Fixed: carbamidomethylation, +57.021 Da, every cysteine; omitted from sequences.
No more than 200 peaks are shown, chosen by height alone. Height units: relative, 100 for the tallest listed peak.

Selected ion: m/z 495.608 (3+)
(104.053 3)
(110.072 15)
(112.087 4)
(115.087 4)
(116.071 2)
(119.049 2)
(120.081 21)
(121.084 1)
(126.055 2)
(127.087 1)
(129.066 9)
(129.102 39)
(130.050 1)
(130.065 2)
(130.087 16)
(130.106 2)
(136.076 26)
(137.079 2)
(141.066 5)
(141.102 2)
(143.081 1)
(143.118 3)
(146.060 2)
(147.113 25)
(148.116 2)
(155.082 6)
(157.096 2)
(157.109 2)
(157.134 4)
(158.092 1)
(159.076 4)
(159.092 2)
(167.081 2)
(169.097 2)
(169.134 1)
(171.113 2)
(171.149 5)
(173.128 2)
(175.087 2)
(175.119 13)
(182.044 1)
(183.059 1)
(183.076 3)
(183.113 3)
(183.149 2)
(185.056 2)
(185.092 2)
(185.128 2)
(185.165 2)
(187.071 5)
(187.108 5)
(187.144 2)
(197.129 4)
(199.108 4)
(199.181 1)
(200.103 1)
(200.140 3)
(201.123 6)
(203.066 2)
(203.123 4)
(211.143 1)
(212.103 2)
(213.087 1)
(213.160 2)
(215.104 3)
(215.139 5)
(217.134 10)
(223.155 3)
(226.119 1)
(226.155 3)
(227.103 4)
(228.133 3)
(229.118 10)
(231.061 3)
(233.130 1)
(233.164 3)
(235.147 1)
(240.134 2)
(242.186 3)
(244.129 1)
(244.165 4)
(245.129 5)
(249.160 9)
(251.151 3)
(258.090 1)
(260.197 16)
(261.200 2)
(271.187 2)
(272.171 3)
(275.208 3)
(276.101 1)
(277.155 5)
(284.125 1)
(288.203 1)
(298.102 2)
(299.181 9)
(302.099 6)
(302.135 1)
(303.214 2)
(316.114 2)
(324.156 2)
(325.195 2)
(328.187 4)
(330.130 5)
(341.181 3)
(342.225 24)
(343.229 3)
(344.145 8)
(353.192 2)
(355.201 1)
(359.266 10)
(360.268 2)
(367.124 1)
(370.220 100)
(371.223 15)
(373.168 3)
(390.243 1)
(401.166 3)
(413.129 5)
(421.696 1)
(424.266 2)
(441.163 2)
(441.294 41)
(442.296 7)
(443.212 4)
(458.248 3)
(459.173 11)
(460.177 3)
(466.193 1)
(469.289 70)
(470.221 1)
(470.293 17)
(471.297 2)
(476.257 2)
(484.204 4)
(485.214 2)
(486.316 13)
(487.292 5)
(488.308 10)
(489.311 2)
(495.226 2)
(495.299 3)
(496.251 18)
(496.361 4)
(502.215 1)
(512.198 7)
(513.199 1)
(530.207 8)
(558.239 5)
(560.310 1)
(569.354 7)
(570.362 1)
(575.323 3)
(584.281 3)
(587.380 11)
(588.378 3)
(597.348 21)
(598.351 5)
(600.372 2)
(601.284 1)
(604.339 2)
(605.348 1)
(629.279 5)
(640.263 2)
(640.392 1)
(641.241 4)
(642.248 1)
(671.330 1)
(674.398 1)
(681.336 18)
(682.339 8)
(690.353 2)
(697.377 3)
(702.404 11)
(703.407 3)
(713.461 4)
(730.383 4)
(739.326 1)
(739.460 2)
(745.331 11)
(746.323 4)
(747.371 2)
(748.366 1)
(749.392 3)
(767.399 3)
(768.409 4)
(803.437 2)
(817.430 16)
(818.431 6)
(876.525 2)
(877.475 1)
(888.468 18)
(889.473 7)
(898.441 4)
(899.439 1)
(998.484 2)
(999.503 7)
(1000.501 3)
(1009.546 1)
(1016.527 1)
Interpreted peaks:
147.11,y1 +K
260.20,y2 +L
359.27,y3 +V
488.31,y4 +E
587.38,y5 +V
702.40,y6 +D
817.43,y7 +D
888.47,y8 +A
1016.53,y9 +Q
299.18,b3 +RAA
370.22,b4 +A
469.29,b5 +V
235.15,b5++
597.35,b6 +Q
898.44,b9 +ADD
129.10,y1-H2O
130.09,y1-NH3
242.19,y2-H2O
999.50,y9-NH3
353.19,b4-NH3
271.19,a3
342.23,a4
441.29,a5
569.35,a6
302.10,int(ADD)
328.19,int(VEV)
330.13,int(DDV)
344.15,int(DVE)
401.17,int(ADDV)
443.21,int(DVEV)
459.17,int(DDVE)
112.09,immonium R-NH3
148.12,y1 M+1
261.20,y2 M+1
343.23,a4 M+1
360.27,y3 M+1
371.22,b4 M+1
442.30,a5 M+1
460.18,int(DDVE) M+1
470.29,b5 M+1
471.30,b5 M+2
489.31,y4 M+1
570.36,a6 M+1
588.38,y5 M+1
598.35,b6 M+1
703.41,y6 M+1
818.43,y7 M+1
889.47,y8 M+1
899.44,b9 M+1
1000.50,y9-NH3 M+1
Call: RAAAVQADDVEVLK, probability 0.99
Theoretical neutral mass: 1483.7995 Da | Share of listed intensity explained: 53% | Source protein: Integrator complex subunit 1 (INTS1, Q8N201) | Position in protein: 682-695 | Protein's organism: Homo sapiens | Observed mass: 1483.802 Da | Stretches of unproven order: R1-A3

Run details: Material from Homo sapiens was analysed. The sample: material: cell line; strain: OVCAR5. Protease: trypsin. Fragmentation mode: HCD.